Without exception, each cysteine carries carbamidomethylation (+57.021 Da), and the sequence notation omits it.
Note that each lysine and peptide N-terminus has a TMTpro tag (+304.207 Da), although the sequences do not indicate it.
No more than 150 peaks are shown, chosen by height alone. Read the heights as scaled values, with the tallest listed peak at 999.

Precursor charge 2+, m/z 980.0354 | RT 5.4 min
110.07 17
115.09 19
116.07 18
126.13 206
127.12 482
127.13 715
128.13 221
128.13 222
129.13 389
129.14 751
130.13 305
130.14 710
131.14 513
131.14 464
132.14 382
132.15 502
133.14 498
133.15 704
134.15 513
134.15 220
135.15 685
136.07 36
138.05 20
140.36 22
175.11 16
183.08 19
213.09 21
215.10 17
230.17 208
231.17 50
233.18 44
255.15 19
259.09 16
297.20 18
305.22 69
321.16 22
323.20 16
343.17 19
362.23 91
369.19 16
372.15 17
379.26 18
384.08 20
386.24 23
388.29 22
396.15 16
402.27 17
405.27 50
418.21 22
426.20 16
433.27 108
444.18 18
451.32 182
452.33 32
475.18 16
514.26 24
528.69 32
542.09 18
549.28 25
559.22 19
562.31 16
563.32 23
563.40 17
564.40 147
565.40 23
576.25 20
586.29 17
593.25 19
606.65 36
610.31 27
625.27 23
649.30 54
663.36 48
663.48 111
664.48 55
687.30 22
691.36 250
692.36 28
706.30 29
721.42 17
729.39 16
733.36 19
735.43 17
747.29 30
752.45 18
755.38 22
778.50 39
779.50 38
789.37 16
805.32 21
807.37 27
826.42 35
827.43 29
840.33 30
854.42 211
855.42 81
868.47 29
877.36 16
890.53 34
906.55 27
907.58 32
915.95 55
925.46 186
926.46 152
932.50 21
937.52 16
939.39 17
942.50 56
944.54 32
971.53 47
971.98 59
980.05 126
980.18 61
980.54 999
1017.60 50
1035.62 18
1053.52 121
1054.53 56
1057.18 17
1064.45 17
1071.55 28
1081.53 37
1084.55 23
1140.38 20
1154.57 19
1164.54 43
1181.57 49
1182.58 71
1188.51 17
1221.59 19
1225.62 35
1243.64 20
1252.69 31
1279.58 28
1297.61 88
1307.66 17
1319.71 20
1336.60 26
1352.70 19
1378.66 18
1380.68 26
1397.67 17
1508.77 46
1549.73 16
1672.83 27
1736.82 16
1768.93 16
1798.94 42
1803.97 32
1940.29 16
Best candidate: GAEEYAQQDVLK
Chance of being right: 0.99
Theoretical neutral mass: 1958.0606 Da | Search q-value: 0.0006 | Organism: Homo sapiens | Precursor neutral mass: 1958.056 Da | Stretches of unproven order: none
Labelled peaks:
451.32 → y1 +K
564.40 → y2 +L
663.48 → y3 +V
778.50 → y4 +D
906.55 → y5 +Q
362.23 → b1 +G
433.27 → b2 +A
562.31 → b3 +E
691.36 → b4 +E
854.42 → b5 +Y
925.46 → b6 +A
1053.52 → b7 +Q
1181.57 → b8 +Q
1164.54 → b8-NH3
1279.58 → b9-NH3
405.27 → a2
826.42 → a5
215.10 → internal DV
259.09 → internal EE
372.15 → internal QQD
136.07 → imm(Y)
126.13 → tag reporter
127.12 → tag reporter
127.13 → tag reporter
128.13 → tag reporter
128.13 → tag reporter
129.13 → tag reporter
129.14 → tag reporter
130.13 → tag reporter
130.14 → tag reporter
131.14 → tag reporter
131.14 → tag reporter
132.14 → tag reporter
132.15 → tag reporter
133.14 → tag reporter
133.15 → tag reporter
134.15 → tag reporter
134.15 → tag reporter
135.15 → tag reporter
565.40 → y2 isotope
664.48 → y3 isotope
692.36 → b4 isotope
779.50 → y4 isotope
827.43 → a5 isotope
855.42 → b5 isotope
926.46 → b6 isotope
1054.53 → b7 isotope
1182.58 → b8 isotope

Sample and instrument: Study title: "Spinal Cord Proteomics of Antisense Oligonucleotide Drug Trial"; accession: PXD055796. Taxonomy: Homo sapiens. Sample conditions: run type: fraction series; material: spinal cord tissue; extract: high-pH reversed-phase peptide fraction; fraction: 54. Enzymatic digestion was performed using trypsin. Recorded with HCD fragmentation (instrument: Orbitrap Astral).